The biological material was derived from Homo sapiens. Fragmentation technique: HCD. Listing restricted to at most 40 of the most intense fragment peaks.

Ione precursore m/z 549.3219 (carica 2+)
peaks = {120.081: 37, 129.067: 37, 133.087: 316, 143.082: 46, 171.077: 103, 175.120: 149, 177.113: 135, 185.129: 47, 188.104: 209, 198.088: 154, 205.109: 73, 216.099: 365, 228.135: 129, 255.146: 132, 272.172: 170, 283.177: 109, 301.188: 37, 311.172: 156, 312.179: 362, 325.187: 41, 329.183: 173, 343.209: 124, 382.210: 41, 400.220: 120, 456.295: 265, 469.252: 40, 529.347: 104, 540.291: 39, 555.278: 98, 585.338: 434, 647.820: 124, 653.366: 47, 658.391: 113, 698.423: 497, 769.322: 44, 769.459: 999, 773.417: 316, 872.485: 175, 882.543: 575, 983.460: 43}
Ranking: {"NTLAIELAPR": "99%"}
Mods: none; Calculated mass: 1096.6241 Da; Explained intensity: 65%; Protein's organism: Homo sapiens; Order taken from the database: N1-T2
Peak identities:
* 769.459 = y7+
* 882.543 = y8+
* 698.423 = y6+
* 585.338 = y5+
* 216.099 = b2+
* 456.295 = y4+
* 188.104 = a2+
* 329.183 = b3+
* 272.172 = y2+
* 311.172 = b3-H2O+
* 198.088 = b2-H2O+
* 175.120 = y1+
* 255.146 = y2-NH3+
* 343.209 = y3+
* 400.220 = b4+
* 185.129 = int LA
* 382.210 = b4-H2O+
* 301.188 = a3+